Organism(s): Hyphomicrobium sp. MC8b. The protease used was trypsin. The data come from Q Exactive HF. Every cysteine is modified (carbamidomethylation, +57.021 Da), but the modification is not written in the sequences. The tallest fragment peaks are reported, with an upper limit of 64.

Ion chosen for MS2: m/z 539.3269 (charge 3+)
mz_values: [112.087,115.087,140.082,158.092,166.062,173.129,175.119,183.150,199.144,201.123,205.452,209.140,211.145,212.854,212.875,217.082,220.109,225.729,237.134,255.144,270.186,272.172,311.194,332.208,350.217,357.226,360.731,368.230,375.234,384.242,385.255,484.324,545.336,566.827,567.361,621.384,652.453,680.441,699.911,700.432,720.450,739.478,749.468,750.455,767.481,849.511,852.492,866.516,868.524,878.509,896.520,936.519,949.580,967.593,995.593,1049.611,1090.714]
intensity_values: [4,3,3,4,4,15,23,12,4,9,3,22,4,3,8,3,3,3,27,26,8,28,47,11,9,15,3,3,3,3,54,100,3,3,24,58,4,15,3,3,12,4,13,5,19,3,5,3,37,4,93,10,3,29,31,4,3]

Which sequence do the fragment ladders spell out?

The precursor is at m/z 539.3269, its charge is 3+, and its neutral mass is 1614.959 Da.

y ions in order from the C-terminus, measured from water plus a proton (19.018):
y1 175.119: +156.101 = R
y2 272.172: +97.053 = P
y3 385.255: +113.083 = L/I
y4 484.324: +99.069 = V
y5 621.384: +137.060 = H
y6 720.450: +99.066 = V
y8 936.519: +216.069 = perhaps D + T, or E + S (order unknown)
y9 1049.611: +113.092 = L/I
Last y ion to whole peptide (MH+): 566.36 = a stretch of undetermined residues

b series read N-terminus first; origin at a proton (1.007):
b2 201.123: +200.116 = perhaps L/I + S, or T + V (order unknown)
b3 357.226: +156.103 = R
b5 567.361: +210.135 = perhaps L/I + P (order unknown)
b6 680.441: +113.080 = L/I
b7 767.481: +87.040 = S
b8 896.520: +129.039 = E
b9 995.593: +99.073 = V

Sequence with mass gaps: <gap 200.116>R<gap 210.135>LSEVHVLPR. L is written for L/I.

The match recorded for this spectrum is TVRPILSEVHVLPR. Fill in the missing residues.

200.116 Da is TV, whose residues add up to 200.116.
210.135 Da is PI, whose residues add up to 210.137.
Calculated mass 1614.957 Da; observed 1614.959 Da.

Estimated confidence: 0.99
Fragment assignments:
112.09 → imm R-17
158.09 → y1-17
173.13 → a2
175.12 → y1
183.15 → int. PI-28
201.12 → b2
209.14 → int. VH-28
211.15 → int. PI
217.08 → int. SE
237.13 → int. VH
255.14 → y2-17
272.17 → y2
311.19 → y5^2
350.22 → int. HVL
357.23 → b3
360.73 → y6^2
368.23 → y3-17
375.23 → b7-18^2
384.24 → b7^2
385.26 → y3
484.32 → y4
566.83 → b10^2
567.36 → b5
621.38 → y5
652.45 → a6
680.44 → b6
699.91 → y12-17^2
720.45 → y6
739.48 → a7
749.47 → b7-18
750.46 → b7-17
767.48 → b7
868.52 → a8
878.51 → b8-18
896.52 → b8
936.52 → y8
967.59 → a9
995.59 → b9
1049.61 → y9